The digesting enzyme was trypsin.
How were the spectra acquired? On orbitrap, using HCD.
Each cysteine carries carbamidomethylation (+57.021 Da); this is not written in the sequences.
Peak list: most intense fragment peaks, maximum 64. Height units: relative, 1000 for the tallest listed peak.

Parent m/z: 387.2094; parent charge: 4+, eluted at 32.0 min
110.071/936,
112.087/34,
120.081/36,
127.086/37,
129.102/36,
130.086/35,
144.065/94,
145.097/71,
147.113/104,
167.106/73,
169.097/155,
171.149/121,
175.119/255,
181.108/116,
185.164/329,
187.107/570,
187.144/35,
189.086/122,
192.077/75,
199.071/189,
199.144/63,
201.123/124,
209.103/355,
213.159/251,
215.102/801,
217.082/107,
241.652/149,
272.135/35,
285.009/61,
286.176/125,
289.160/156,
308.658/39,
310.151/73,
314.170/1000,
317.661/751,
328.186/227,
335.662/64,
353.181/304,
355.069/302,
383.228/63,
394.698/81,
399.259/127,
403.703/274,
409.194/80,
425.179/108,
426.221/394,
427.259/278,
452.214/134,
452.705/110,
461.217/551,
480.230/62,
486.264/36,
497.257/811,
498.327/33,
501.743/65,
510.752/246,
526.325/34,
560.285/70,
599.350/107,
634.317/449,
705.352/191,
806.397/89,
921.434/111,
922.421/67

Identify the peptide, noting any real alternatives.
VDVLVVDTAHAHNR
Estimated probability: 0.99

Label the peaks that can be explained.
314.170 is b3 | 110.071 is imm(H) | 497.257 is y4 | 215.102 is b2 | 317.661 is y5(2+) | 187.107 is a2 | 461.217 is y8(2+) | 634.317 is y5 | 426.221 is y3 | 209.103 is internal-AH | 185.164 is internal-VL-CO | 353.181 is y6(2+) | 427.259 is b4 | 403.703 is y7(2+) | 175.119 is y1 | 213.159 is internal-VL | 510.752 is y9(2+) | 328.186 is internal-DVL | 705.352 is y6 | 199.071 is internal-DT-H2O | 289.160 is y2 | 452.214 is y8-H2O(2+) | 399.259 is a4 | 286.176 is a3 | 189.086 is internal-DT-CO | 171.149 is internal-VV-CO | 181.108 is internal-AH-CO | 921.434 is y8 | 452.705 is y8-NH3(2+) | 425.179 is internal-DTAH | 217.082 is internal-DT | 806.397 is y7 | 394.698 is y7-H2O(2+) | 409.194 is y3-NH3 | 310.151 is internal-TAH | 560.285 is y10(2+) | 501.743 is y9-H2O(2+) | 199.144 is internal-VV | 480.230 is y4-NH3 | 272.135 is y2-NH3 | 112.087 is imm(R-NH3) | 526.325 is b5 | 498.327 is a5

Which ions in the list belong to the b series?
b2, b3, b4 and b5.

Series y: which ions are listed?
y1, y2, y3, y4, y5, y6, y7, y8, y9 and y10.

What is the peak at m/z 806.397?
The peak at m/z 806.397 belongs to y7, i.e. the last 7 residues (TAHAHNR), charge 1+.

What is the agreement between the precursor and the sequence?
Calculated m/z: 387.2088; error: +1.6 ppm.